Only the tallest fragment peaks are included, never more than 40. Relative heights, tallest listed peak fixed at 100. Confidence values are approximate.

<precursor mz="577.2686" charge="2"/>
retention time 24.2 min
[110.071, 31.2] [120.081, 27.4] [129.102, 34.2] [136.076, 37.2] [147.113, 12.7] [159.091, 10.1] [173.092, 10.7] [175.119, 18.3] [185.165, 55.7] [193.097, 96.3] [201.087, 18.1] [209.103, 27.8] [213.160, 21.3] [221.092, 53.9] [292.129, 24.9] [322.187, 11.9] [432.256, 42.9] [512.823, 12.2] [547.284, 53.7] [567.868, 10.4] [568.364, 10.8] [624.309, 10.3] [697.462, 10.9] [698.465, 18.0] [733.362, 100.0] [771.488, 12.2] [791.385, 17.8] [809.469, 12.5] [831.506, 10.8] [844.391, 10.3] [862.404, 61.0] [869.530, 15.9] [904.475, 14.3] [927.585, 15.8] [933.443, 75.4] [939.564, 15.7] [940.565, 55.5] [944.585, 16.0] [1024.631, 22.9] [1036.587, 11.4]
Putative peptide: GYAEWDASVR
Estimated confidence: 99%
Other candidates: none
Mods: none | Molecular formula: C51H72N14O17 | Theoretical neutral mass: 1152.5200 Da | Precursor mass error: +2.3 ppm | Species: Akkermansia muciniphila | Neutral mass: 1152.523 Da | Order not shown by the fragments: G1-Y2, A7-V9
Peak labels:
[110.071, 31.2] [?] [120.081, 27.4] [?] [129.102, 34.2] [?] [136.076, 37.2] [imm Y] [147.113, 12.7] [?] [159.091, 10.1] [imm W] [173.092, 10.7] [internal-AE-CO] [175.119, 18.3] [y1] [185.165, 55.7] [?] [193.097, 96.3] [a2] [201.087, 18.1] [internal-AE] [209.103, 27.8] [?] [213.160, 21.3] [?] [221.092, 53.9] [b2] [292.129, 24.9] [b3] [322.187, 11.9] [?] [432.256, 42.9] [y4] [512.823, 12.2] [?] [547.284, 53.7] [y5] [567.868, 10.4] [?] [568.364, 10.8] [?] [624.309, 10.3] [?] [697.462, 10.9] [?] [698.465, 18.0] [?] [733.362, 100.0] [y6] [771.488, 12.2] [?] [791.385, 17.8] [?] [809.469, 12.5] [?] [831.506, 10.8] [?] [844.391, 10.3] [y7-H2O] [862.404, 61.0] [y7] [869.530, 15.9] [?] [904.475, 14.3] [?] [927.585, 15.8] [?] [933.443, 75.4] [y8] [939.564, 15.7] [?] [940.565, 55.5] [?] [944.585, 16.0] [?] [1024.631, 22.9] [?] [1036.587, 11.4] [?]

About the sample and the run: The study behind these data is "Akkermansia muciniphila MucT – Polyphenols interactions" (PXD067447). The sample comes from Akkermansia muciniphila ATCC BAA-835. Conditions of this sample: strain: MucT (ATCC BAA-835); material: cells; medium: basal medium; treatment: vehicle control; time: 21 h. Digestion protease: trypsin. MS2 spectra: HCD, acquired on Orbitrap Exploris 480.